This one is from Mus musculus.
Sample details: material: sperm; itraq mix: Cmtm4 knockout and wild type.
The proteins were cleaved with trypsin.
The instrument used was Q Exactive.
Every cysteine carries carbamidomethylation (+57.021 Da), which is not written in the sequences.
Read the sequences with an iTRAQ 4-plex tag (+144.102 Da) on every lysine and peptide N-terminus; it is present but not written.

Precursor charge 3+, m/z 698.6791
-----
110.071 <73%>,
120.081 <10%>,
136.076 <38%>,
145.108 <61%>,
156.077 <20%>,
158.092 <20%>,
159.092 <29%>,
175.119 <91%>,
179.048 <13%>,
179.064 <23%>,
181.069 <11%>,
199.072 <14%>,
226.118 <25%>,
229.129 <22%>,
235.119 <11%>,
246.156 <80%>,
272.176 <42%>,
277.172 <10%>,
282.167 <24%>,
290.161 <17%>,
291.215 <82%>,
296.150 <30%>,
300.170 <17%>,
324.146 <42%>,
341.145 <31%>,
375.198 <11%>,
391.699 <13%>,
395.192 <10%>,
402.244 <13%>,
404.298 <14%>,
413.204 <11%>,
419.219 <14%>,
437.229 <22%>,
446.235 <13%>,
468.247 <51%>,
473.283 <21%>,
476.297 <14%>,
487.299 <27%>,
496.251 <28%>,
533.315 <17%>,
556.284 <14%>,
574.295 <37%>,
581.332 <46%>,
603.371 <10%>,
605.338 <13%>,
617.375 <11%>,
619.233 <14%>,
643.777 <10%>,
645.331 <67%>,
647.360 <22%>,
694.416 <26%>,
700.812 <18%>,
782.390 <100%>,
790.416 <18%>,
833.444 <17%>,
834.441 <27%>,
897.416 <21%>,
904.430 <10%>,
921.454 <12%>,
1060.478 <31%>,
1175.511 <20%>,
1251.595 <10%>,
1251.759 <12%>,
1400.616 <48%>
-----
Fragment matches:
- y1, 175.119
- y2, 246.156
- y3, 375.198
- y4, 446.235
- y5, 574.295
- y6, 645.331
- y7, 782.390
- y7²⁺, 391.699
- y8, 897.416
- y9, 1060.478
- y10, 1175.511
- y12, 1400.616
- y12²⁺, 700.812
- b1, 282.167
- b2, 468.247
- b3, 581.332
- b4, 694.416
- y1-NH3, 158.092
- y2-NH3, 229.129
- y5-H2O, 556.284
- y11-NH3²⁺, 643.777
- int. PQ, 226.118
- int. WI-CO, 272.176
- int. WI, 300.170
- int. PQD, 341.145
- int. PQDYD, 619.233
- imm H, 110.071
- imm Y, 136.076
- imm W, 159.092
- intact tag, 145.108
Rank 1: HWILPQDYDHAQAEAR (99%)
PTMs: only the fixed ones | Chemical formula: C91[13C]3H136N27[15N]O27 | Calculated monoisotopic mass: 2093.0201 Da | Explained intensity: 63% | Backbone bonds with an ion: 14 of 15 | Taxon: Mus musculus